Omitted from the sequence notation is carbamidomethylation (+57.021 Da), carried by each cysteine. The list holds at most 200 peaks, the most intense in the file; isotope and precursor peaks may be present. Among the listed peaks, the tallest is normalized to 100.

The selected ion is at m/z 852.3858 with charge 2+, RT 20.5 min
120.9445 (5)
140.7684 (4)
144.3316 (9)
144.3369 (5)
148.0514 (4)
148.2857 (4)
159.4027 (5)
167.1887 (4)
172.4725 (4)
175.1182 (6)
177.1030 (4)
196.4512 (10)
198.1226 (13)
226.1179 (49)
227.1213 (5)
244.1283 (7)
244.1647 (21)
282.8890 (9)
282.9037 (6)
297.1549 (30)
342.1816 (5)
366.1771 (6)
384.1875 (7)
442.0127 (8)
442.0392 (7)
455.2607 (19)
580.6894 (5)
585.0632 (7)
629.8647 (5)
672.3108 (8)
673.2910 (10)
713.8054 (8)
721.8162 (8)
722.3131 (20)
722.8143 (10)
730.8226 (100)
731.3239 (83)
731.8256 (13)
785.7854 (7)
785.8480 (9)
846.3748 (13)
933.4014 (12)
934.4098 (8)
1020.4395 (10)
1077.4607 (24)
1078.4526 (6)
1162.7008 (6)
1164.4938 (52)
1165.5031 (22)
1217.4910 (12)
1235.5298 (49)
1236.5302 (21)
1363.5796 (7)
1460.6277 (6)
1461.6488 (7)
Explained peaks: 244.1647 y2 +PK, 455.2607 y4 +PN, 672.3108 y6 +GC, 846.3748 y8 +SS, 933.4014 y9 +S, 1020.4395 y10 +S, 1077.4607 y11 +G, 1164.4938 y12 +S, 1235.5298 y13 +A, 1363.5796 y14 +Q, 730.8226 y15(2+) +P, 244.1283 b3 +SGV, 673.2910 y14-H2O(2+), 721.8162 y15-H2O(2+), 722.3131 y15-NH3(2+), 226.1179 b3-H2O, 297.1549 int PQA, 384.1875 int PQAS, 227.1213 b3-H2O+i, 722.8143 y15-NH3(2+)+i, 731.3239 y15(2+)+i, 731.8256 y15(2+)+2i, 934.4098 y9+i, 1165.5031 y12+i, 1236.5302 y13+i
Best match: SGVPQASGSSSSGCPNPK
Certainty: almost certain
Mods: only the fixed ones
Elemental formula: C67H110N22O28S
Monoisotopic mass: 1702.7581 Da
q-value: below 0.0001
Species: Sparus aurata
Observed mass: 1702.757 Da
Order not fixed by the main ion series: S1-V3, G13-C14, P15-N16, P17-K18

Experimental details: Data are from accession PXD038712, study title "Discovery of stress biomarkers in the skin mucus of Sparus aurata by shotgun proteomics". Species: Sparus aurata. Experimental condition: material: skin mucus; treatment: hypoxia. Digestion enzyme: trypsin. Instrument used: Q Exactive.